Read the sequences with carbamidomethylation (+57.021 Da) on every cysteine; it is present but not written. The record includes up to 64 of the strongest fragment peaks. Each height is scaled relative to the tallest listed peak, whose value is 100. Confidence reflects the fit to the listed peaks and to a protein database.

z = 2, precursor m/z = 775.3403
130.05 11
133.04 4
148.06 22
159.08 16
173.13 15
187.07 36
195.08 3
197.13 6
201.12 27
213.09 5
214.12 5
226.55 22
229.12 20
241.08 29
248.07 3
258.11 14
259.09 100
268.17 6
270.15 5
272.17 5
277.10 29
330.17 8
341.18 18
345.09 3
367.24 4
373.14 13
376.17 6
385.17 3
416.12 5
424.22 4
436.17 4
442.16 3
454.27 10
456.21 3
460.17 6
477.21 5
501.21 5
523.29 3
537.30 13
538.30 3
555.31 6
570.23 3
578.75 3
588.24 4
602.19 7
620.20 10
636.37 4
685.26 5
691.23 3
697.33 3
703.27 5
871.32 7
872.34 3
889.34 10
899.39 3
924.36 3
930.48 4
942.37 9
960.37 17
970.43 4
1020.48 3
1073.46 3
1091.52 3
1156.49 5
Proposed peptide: DAADSCPTAAITVEE 0.99
Mass error: +3.0 ppm
Backbone bonds with an ion: 11 of 14
Protein: Ferredoxin (Ferpe_0002, H9U9H2)
Taxon: Fervidobacterium pennivorans
Peak assignments: 130.05 -> y1-H2O | 133.04 -> Imm-C(cam) | 148.06 -> y1 | 159.08 -> a2 | 173.13 -> internal-TV-CO | 187.07 -> b2 | 201.12 -> internal-TV | 229.12 -> internal-VE | 248.07 -> internal-SC | 258.11 -> b3 | 259.09 -> y2-H2O | 270.15 -> internal-PTA | 277.10 -> y2 | 330.17 -> internal-TVE | 341.18 -> internal-PTAA | 373.14 -> b4 | 376.17 -> y3 | 442.16 -> b5-H2O | 454.27 -> internal-PTAAI | 460.17 -> b5 | 555.31 -> internal-PTAAIT | 602.19 -> b6-H2O | 620.20 -> b6 | 871.32 -> b9-H2O | 889.34 -> b9 | 930.48 -> y9 | 942.37 -> b10-H2O | 960.37 -> b10 | 1073.46 -> b11 | 1156.49 -> b12-H2O

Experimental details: Taxon: Fervidobacterium pennivorans DSM 9078. Conditions of this sample: strain: DSM 9078; genome: CP003260. The sample was digested using trypsin. Acquisition instrument: Orbitrap Exploris 480.